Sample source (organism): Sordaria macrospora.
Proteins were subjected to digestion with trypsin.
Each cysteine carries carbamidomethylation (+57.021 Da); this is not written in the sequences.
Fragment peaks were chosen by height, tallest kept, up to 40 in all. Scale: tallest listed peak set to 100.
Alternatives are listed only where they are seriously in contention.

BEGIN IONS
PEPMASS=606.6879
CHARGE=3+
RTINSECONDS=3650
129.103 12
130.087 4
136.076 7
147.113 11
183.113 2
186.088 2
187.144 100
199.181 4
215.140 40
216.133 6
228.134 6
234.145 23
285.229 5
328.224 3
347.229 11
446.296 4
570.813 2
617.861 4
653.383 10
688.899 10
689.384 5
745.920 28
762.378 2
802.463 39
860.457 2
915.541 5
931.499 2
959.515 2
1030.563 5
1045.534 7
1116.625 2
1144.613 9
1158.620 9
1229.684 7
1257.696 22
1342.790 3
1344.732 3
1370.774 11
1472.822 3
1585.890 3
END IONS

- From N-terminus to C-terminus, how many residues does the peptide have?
  Its length is 17 residues.

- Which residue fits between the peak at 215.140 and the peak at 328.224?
  The gap amounts to 113.084; the matching residue is leucine or isoleucine (L/I) at residue mass 113.084.

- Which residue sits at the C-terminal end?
  K = lysine.

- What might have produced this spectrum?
  TLLNAAYRPSLTAVLSK
P(correct): 0.99

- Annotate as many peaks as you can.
  * 129.103 = y1-H2O+
* 130.087 = y1-NH3+
* 136.076 = Y immonium
* 147.113 = y1+
* 186.088 = internal NA
* 187.144 = a2+
* 215.140 = b2+
* 216.133 = y2-H2O+
* 228.134 = internal LN
* 234.145 = y2+
* 328.224 = b3+
* 347.229 = y3+
* 446.296 = y4+
* 617.861 = y11++
* 653.383 = y12++
* 688.899 = y13++
* 745.920 = y14++
* 802.463 = y15++
* 1472.822 = y14-H2O+

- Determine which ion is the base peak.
  The peak at m/z 187.144 is the ion a2+, which here means the first 2 residues (TL), charge 1+, minus CO.

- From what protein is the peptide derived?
  Pantetheine-phosphate adenylyltransferase family protein (SMACR_07437, A0A8S8ZP80), residues 28 to 44.